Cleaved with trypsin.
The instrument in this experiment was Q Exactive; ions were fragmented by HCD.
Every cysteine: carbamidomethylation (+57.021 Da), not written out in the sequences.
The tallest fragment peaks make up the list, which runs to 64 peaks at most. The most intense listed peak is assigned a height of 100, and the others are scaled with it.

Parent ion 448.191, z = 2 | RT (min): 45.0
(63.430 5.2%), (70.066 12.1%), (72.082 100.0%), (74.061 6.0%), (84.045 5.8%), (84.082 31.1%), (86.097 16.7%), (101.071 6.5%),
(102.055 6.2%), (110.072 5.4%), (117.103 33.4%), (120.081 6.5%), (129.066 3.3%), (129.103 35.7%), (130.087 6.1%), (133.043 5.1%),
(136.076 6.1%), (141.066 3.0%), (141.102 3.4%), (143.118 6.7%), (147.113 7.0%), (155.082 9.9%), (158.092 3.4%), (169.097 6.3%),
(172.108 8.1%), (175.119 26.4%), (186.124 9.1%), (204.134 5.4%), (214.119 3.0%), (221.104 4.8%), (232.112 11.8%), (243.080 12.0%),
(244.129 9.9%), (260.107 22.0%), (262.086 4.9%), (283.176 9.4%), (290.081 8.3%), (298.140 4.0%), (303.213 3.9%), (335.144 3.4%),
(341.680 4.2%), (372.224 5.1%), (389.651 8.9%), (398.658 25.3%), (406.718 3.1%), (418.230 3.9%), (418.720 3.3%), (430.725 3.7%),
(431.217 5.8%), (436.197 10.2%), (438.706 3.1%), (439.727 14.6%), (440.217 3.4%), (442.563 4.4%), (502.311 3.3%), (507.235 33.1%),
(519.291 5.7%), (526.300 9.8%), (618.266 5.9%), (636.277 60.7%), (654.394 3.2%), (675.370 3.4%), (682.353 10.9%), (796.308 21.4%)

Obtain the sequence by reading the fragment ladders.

Given a precursor m/z of 448.191 and a charge of 2+, the neutral mass equals 894.367 Da.

From the C-terminus, the y series, with water plus one proton (19.018) as its origin:
y1 175.119: +156.101 = R
y3 436.197: +261.078 = a gap (could be C(+57.02) + T, or M(+15.99) + N, in either order)
y4 507.235: +71.038 = A
y5 636.277: +129.042 = E
y6 796.308: +160.031 = C(+57.02)
From the final y ion to the whole peptide (MH+): 99.07 = V

The steps fix VCEA<261.078>R, where a mass stands for residues that they leave open.

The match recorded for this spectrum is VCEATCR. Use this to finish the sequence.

261.078 Da is TC[Carbamidomethyl], whose residues add up to 261.078.
Calculated mass 894.369 Da; observed 894.367 Da.

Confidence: 0.99
Labelled peaks:
  175.119 y1
  436.197 y3
  507.235 y4
  636.277 y5
  796.308 y6
  398.658 y6^2
  260.107 b2
  158.092 y1-NH3
  618.266 y5-H2O
  389.651 y6-H2O^2
  232.112 a2
  262.086 int. TC
  290.081 int. CE
  72.082 immonium V
  74.061 immonium T
  84.045 immonium E-H2O
  102.055 immonium E
  133.043 immonium C(cam)